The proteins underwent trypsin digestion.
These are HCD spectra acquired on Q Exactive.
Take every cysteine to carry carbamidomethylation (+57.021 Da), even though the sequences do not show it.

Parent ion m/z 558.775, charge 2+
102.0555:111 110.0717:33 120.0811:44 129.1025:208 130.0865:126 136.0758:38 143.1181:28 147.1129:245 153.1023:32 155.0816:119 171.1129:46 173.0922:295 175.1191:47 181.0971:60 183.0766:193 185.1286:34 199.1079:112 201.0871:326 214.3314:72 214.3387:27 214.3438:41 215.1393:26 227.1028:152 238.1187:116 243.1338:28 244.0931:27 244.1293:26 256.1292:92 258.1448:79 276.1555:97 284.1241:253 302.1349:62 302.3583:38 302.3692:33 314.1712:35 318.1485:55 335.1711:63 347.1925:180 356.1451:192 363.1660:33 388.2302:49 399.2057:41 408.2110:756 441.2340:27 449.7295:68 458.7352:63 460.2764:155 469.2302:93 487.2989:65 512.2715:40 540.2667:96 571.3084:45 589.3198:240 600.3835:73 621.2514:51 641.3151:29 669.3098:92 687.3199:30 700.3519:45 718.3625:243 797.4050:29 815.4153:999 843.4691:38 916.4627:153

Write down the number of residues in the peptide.
It has 10 residues.

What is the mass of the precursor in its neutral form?
By the relation M = (m/z − 1.00728) × 2, M is 1115.535 Da.

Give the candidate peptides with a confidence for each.
EATPEELAEK
Confidence: very strong
Competing matches: none

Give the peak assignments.
102.0555 a1, 129.1025 y1-H2O, 130.0865 y1-NH3, 147.1129 y1, 171.1129 internal TP-CO, 173.0922 a2, 181.0971 internal TP-H2O, 183.0766 b2-H2O, 185.1286 internal LA, 199.1079 internal TP, 201.0871 b2, 215.1393 internal EL-CO, 227.1028 internal PE, 243.1338 internal EL, 258.1448 y2-H2O, 276.1555 y2, 284.1241 b3-H2O, 302.1349 b3, 314.1712 internal ELA, 347.1925 y3, 356.1451 internal PEE, 399.2057 y7-H2O++, 408.2110 y7++, 449.7295 y8-H2O++, 458.7352 y8++, 460.2764 y4, 469.2302 internal PEEL, 540.2667 internal PEELA, 571.3084 y5-H2O, 589.3198 y5, 669.3098 internal PEELAE, 700.3519 y6-H2O, 718.3625 y6, 797.4050 y7-H2O, 815.4153 y7, 916.4627 y8